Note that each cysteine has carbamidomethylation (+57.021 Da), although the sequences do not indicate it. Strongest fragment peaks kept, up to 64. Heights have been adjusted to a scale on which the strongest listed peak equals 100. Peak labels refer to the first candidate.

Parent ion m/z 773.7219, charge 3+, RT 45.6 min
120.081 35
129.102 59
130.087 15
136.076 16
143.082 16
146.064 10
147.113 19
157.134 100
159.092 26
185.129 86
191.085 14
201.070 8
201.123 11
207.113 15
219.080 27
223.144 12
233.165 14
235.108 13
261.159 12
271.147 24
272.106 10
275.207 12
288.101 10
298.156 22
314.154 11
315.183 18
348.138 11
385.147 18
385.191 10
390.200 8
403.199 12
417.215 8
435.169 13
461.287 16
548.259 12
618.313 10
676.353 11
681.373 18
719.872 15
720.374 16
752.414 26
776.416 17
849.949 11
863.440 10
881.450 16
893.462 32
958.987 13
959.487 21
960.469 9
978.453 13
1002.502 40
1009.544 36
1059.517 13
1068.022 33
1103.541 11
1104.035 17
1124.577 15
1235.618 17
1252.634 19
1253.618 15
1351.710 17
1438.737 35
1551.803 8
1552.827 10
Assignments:
147.113 y1 +K
275.207 y2 +K
461.287 y3 +W
681.373 y5 +GY
752.414 y6 +A
881.450 y7 +E
1009.544 y8 +K
1124.577 y9 +D
1252.634 y10 +Q
1351.710 y11 +V
676.353 y11 2+
1438.737 y12 +S
719.872 y12 2+
1551.803 y13 +L
776.416 y13 2+
849.949 y14 2+ +F
893.462 y15 2+ +S
958.987 y16 2+ +M
1002.502 y17 2+ +S
1068.022 y18 2+ +M
1103.541 y19 2+ +A
185.129 b2 +IA
403.199 b4 +MS
129.102 y1-H2O
130.087 y1-NH3
863.440 y7-H2O
1235.618 y10-NH3
618.313 y10-NH3 2+
1059.517 y18-NH3 2+
298.156 b3-H2O
385.191 b4-H2O
157.134 a2
191.085 MS-CO internal
201.070 MS-H2O internal
201.123 LS internal
207.113 SF-CO internal
219.080 MS internal
233.165 FL-CO internal
235.108 SF internal
261.159 FL internal
315.183 WK internal
120.081 F immonium
136.076 Y immonium
159.092 W immonium
720.374 y12 2+ isotope
959.487 y16 2+ isotope
1104.035 y19 2+ isotope
Peptide candidates:
#1 IAMSMSFLSVQDKEAGYWKK, 99%
Modified residues: none | Formula: C105H163N25O30S2 | Monoisotopic mass: 2318.1439 Da | Mass error: -0.0 ppm | Matched intensity: 83% | Protein's organism: Homo sapiens | Precursor neutral mass: 2318.144 Da

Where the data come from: Sample source (organism): Homo sapiens. Proteolysis: trypsin. Ion dissociation was performed by HCD.